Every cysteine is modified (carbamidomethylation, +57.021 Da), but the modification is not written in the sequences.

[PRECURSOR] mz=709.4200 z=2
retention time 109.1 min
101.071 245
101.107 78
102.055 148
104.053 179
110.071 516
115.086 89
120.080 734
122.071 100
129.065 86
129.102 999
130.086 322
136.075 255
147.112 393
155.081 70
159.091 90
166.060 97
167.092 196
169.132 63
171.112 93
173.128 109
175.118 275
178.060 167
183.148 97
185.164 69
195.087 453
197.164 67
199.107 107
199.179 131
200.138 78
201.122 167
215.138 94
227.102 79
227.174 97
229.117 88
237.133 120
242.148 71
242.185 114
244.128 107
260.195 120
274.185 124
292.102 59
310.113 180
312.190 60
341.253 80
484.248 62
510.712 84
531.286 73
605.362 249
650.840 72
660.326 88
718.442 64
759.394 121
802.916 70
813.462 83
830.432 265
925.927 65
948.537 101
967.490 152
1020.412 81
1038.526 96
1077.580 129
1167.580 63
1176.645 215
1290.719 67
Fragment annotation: 147.112 y1 +K, 260.195 y2 +L, 605.362 y5 +PTF, 718.442 y6 +L, 948.537 y8 +TE, 1077.580 y9 +E, 1176.645 y10 +V, 242.185 b2 +KL, 341.253 b3 +V, 813.462 b7, 129.102 y1-H2O, 130.086 y1-NH3, 101.107 a1, 312.190 int(LPT), 102.055 E immonium, 120.080 F immonium
Ranked matches:
1. KLVETELPTFLK: 99%
Modified residues: none
Calculated mass: 1416.8228 Da
Mass error: +1.9 ppm
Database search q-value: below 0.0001
Precursor neutral mass: 1416.825 Da
Order taken from the database: K1-L2, T5-E6, P8-F10
Probable co-eluting peptide: GHDLDSMMAQAHAVEQEVR, charge 3, m/z 708.66; its peaks: 175.118 y1, 195.087 b2, 274.185 y2, 310.113 b3, 531.286 y4, 660.326 y5, 759.394 y6, 830.432 y7, 967.490 y8, 1038.526 y9

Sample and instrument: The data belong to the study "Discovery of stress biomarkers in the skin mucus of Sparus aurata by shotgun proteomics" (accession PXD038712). Organism of origin: Sparus aurata. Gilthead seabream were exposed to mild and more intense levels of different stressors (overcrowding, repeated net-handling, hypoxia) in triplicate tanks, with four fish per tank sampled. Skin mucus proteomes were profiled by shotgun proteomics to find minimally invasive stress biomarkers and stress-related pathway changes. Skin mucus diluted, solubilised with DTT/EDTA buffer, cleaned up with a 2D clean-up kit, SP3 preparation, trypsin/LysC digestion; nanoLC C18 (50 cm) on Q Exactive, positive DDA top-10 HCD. The sample: material: skin mucus; treatment: hypoxia. The enzyme used for digestion was trypsin. Acquired on Q Exactive.